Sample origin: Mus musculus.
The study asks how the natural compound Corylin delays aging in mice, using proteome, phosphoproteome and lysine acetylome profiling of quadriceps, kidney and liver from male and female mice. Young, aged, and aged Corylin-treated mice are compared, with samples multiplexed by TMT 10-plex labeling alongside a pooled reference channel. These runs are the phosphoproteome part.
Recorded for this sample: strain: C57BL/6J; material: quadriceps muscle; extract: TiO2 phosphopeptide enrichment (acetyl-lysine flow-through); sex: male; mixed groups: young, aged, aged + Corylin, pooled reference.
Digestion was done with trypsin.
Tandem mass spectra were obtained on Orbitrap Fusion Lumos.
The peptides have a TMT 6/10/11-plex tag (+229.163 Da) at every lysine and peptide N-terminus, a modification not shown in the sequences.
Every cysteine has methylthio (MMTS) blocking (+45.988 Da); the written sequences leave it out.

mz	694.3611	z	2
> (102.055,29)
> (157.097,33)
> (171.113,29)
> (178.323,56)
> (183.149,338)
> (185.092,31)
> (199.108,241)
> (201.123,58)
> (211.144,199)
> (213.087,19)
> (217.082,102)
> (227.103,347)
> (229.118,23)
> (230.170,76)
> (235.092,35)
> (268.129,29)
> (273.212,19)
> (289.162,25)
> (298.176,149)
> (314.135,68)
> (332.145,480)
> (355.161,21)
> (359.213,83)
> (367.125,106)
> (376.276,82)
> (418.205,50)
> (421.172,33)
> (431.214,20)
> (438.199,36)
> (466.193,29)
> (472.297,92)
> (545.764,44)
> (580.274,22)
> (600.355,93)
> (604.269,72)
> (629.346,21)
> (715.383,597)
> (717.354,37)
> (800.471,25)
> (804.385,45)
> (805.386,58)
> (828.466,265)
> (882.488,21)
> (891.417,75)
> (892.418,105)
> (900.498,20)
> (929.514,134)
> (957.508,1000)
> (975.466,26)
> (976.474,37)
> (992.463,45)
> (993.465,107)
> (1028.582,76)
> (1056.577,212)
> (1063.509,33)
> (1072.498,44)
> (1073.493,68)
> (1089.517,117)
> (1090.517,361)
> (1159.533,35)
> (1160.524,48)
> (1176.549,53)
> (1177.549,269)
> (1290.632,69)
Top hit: ELQDIEVPES
Probability correct: 0.99
Mods: only the fixed ones
Precursor mass error: -0.3 ppm
Measured neutral mass: 1386.708 Da
Stretches of unproven order: E9-S10
Matched peaks:
b6: 957.508
b4: 715.383
y3: 332.145
internal-PE: 227.103
b5: 828.466
internal-PE-CO: 199.108
b7: 1056.577
a6: 929.514
y2-H2O: 217.082
b3: 600.355
b2: 472.297
b1: 359.213
whole tag: 230.170
a7: 1028.582
y3-H2O: 314.135
internal-DI-CO: 201.123
y2: 235.092
imm(E): 102.055
a5: 800.471
internal-DI: 229.118
y4: 431.214